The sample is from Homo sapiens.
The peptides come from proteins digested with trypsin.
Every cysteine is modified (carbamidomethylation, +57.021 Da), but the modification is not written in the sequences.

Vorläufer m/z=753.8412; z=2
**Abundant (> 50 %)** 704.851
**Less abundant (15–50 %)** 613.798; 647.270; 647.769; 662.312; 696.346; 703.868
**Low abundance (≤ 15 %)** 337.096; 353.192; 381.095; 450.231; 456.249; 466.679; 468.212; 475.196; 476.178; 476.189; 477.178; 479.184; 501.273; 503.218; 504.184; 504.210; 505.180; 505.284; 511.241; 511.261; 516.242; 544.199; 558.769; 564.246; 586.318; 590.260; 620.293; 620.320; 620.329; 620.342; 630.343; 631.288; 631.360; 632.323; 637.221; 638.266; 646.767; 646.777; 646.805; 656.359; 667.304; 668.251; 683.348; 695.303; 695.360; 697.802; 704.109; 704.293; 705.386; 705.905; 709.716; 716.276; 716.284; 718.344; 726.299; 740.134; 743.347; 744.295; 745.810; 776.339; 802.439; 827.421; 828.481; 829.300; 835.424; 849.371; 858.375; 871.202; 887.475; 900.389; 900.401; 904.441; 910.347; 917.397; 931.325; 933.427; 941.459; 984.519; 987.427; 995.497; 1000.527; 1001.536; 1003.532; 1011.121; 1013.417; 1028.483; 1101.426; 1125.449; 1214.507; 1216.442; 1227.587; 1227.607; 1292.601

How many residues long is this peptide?
13 residues long.

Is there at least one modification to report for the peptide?
Yes. Present: phosphorylation on S2.

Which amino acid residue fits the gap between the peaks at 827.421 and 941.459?
Gap 114.038: asparagine (N), residue mass 114.043.

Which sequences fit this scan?
- LS(+79.97)PTSNTSYSLEK (prob. 99%)

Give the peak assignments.
| m/z | ion |
|---|---|
| 827.421 | y7 |
| 941.459 | y8 |
| 1028.483 | y9 |
| 613.798 | y11++ |
| 479.184 | b4 |
| 683.348 | b7-H3PO4 |
| 933.427 | b9-H3PO4 |
| 1013.417 | b9-H2O |
| 1101.426 | b10-NH3 |
| 1214.507 | b11-NH3 |
| 704.851 | parent-H3PO4++ |

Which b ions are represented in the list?
b4.

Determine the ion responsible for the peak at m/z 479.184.
The m/z 479.184 peak is b4, meaning the first 4 residues (LSPT), charge 1+.